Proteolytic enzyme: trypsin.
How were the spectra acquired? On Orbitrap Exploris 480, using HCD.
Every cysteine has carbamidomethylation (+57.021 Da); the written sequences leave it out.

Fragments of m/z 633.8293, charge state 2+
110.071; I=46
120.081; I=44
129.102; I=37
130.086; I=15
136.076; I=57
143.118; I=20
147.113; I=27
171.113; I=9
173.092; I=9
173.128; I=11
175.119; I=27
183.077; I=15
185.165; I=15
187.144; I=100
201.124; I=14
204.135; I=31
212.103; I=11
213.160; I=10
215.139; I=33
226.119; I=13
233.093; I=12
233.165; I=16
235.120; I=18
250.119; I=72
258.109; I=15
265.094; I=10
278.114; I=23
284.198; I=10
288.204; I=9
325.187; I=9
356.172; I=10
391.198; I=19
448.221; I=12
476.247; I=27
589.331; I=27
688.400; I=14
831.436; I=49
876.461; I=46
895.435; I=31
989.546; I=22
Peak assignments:
y1 +K: 147.113
y2 +G: 204.135
y5 +GSQ: 476.247
y6 +I: 589.331
y7 +V: 688.400
y9 +GM: 876.461
y10 +L: 989.546
b2 +NY: 278.114
b3 +L: 391.198
b4 +G: 448.221
y1-H2O: 129.102
y1-NH3: 130.086
a2: 250.119
Y immonium: 136.076
First choice: NYLGMVIGSQGK
Conf.: 99%
Mods: none
Chemical formula: C55H91N15O17S
Calculated mass: 1265.6438 Da
Error: +0.2 ppm
Explained intensity: 43%
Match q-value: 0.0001
Measured neutral mass: 1265.644 Da